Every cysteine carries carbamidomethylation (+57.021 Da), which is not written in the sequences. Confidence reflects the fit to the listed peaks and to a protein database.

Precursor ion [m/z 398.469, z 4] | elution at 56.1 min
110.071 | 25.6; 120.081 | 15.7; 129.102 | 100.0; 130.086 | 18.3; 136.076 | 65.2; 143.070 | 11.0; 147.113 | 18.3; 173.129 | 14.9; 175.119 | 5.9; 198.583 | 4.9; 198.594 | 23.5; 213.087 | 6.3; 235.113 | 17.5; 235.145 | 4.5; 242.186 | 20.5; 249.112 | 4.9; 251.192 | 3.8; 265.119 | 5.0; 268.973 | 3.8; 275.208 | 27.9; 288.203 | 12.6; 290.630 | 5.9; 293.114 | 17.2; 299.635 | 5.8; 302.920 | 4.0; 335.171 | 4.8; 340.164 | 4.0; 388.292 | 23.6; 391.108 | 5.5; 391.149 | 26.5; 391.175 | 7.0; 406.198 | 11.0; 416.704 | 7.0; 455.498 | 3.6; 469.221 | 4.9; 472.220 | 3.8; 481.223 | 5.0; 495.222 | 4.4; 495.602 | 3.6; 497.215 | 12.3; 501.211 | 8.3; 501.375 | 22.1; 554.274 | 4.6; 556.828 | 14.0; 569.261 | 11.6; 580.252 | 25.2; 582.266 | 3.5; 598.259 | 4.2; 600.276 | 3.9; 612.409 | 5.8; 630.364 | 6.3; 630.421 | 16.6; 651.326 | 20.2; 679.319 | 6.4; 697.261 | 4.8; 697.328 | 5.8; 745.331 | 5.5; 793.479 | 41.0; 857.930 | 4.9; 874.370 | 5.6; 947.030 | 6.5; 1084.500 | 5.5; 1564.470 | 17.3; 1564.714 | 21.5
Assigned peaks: 147.113 [y1], 275.208 [y2], 388.292 [y3], 501.375 [y4], 251.192 [y4^2], 630.421 [y5], 793.479 [y6], 598.259 [b5], 299.635 [b5^2], 481.223 [b8^2], 129.102 [y1-H2O], 130.086 [y1-NH3], 612.409 [y5-H2O], 556.828 [y9-H2O^2], 630.364 [y10-H2O^2], 580.252 [b5-H2O], 290.630 [b5-H2O^2], 472.220 [b8-H2O^2], 213.087 [internal PD], 242.186 [internal LK], 265.119 [internal YE-CO], 293.114 [internal YE], 406.198 [internal YEL], 497.215 [internal PDFH], 501.211 [internal DFHT], 697.328 [internal PDFHTV], 110.071 [imm. H], 120.081 [imm. F], 136.076 [imm. Y]
Interpretation: TPDFHTVYELLKK (very high, 99%)
Modified residues: none; Calculated mass: 1589.8453 Da; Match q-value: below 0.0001; Protein match: GerMN domain-containing protein (FUT82_12800, A0A0B7H1V5); Residues: 114-126; Measured neutral mass: 1589.847 Da

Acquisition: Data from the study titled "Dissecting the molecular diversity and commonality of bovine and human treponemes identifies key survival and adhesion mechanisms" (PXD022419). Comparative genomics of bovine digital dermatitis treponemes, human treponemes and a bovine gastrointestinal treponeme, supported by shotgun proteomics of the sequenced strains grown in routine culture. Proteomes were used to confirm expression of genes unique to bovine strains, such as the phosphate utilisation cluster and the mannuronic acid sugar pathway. Recorded for this sample: organism: Treponema phagedenis; material: cell pellet. The enzyme used for digestion was trypsin. Spectrometer: Q Exactive.